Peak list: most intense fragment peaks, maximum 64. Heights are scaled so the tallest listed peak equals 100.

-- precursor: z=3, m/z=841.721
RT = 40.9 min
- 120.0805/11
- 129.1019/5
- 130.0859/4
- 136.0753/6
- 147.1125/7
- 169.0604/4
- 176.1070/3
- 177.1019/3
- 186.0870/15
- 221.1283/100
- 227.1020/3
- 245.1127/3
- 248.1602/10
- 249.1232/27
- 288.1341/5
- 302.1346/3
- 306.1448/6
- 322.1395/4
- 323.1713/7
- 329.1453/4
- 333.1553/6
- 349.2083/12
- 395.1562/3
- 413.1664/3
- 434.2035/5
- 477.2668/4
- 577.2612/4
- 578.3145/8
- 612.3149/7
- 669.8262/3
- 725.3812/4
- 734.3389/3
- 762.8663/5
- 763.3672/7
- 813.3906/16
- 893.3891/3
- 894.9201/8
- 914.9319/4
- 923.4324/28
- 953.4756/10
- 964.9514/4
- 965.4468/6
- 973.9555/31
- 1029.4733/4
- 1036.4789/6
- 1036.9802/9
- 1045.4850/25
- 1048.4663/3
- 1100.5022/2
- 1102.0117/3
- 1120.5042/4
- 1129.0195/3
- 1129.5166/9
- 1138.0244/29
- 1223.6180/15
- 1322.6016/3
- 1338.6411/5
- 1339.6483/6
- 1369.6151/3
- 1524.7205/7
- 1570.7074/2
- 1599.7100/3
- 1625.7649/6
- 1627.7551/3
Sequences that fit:
  TFGQE(me)TGYTWDNRPMFTQTTK - good, 90%
Molecular formula: C112H163N29O36S
Calculated mass: 2522.1536 Da
Matched intensity: 88%
Cleavages seen: 17 of 20
Measured neutral mass: 2522.141 Da
Order not shown by the fragments: T1-F2, N12-R13, P14-M15
Fragment ions: 120.08 imm. F | 129.10 y1-H2O+ | 130.09 y1-NH3+ | 136.08 imm. Y | 147.11 y1+ | 186.09 internal GQ | 221.13 a2+ | 227.10 internal E(me)T-H2O | 245.11 internal E(me)T | 248.16 y2+ | 249.12 b2+ | 288.13 b3-H2O+ | 302.13 internal E(me)TG | 306.14 b3+ | 322.14 internal TGY | 329.15 internal GQE(me) | 333.16 internal FGQ | 349.21 y3+ | 434.20 b4+ | 477.27 y4+ | 577.26 b5+ | 578.31 y5+ | 612.31 y10++ | 669.83 y11++ | 725.38 y6+ | 762.87 y12++ | 763.37 y12++ isotope | 813.39 y13++ | 894.92 y14++ | 923.43 y15++ | 953.48 y8+ | 964.95 y16-H2O++ | 965.45 y16-NH3++ | 973.96 y16++ | 1036.48 y17-H2O++ | 1036.98 y17-NH3++ | 1045.49 y17++ | 1100.50 y18-H2O++ | 1129.02 y19-H2O++ | 1138.02 y19++ | 1223.62 y10+ | 1338.64 y11+ | 1339.65 y11+ isotope | 1524.72 y12+ | 1625.76 y13+

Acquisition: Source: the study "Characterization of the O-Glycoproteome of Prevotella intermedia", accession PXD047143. The sample material stems from Prevotella intermedia ATCC 25611 = DSM 20706. Experimental condition: strain: ATCC 25611. enzyme=trypsin. The instrument in this experiment was Orbitrap Fusion Lumos.